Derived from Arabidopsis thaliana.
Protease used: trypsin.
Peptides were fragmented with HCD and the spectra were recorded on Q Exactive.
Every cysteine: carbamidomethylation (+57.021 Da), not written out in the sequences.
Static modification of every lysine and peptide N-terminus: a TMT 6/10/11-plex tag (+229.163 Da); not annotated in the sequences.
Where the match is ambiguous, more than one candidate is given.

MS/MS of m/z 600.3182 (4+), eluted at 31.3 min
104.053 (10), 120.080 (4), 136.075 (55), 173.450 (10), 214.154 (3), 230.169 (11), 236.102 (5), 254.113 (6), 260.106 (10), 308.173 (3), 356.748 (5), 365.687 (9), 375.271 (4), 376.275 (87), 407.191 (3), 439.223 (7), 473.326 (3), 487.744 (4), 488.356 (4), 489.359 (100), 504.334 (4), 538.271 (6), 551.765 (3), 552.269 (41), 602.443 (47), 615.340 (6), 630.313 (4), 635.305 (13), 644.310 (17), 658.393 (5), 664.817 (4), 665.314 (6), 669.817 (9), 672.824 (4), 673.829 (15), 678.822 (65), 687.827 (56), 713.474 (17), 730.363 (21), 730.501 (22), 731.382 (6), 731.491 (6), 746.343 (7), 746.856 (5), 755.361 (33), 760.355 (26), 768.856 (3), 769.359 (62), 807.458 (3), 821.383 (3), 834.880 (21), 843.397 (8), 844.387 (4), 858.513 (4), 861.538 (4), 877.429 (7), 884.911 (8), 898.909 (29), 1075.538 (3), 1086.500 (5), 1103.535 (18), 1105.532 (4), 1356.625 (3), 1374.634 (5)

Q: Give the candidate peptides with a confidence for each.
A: RNDDFPEPSSYMQLLK 99%

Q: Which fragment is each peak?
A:
489.359	y_2
376.275	y_1
678.822	b_10-H2O 2+
769.359	b_11 2+
687.827	b_10 2+
136.075	Imm-Y
602.443	y_3
552.269	b_7 2+
898.909	b_13 2+
760.355	b_11-H2O 2+
730.501	y_4
730.363	b_4
834.880	b_12 2+
1103.535	b_7
644.310	b_9 2+
713.474	y_4-NH3
635.305	b_9-H2O 2+
230.169	whole tag
260.106	internal MQ
104.053	Imm-M
365.687	b_4 2+
877.429	b_5
439.223	b_5 2+
615.340	b_3
1374.634	b_10
1086.500	b_7-NH3
120.080	Imm-F
861.538	y_5
487.744	b_6 2+
1356.625	b_10-H2O
1075.538	a_7
308.173	b_3 2+

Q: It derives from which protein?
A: (thale cress) hypothetical protein (AT9943_LOCUS12109, A0A7G2EQP0), residues 124 to 139; the same sequence is also encoded elsewhere (other genes: 5).

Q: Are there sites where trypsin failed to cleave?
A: The missed-cleavage count is 1, with no cut after R1.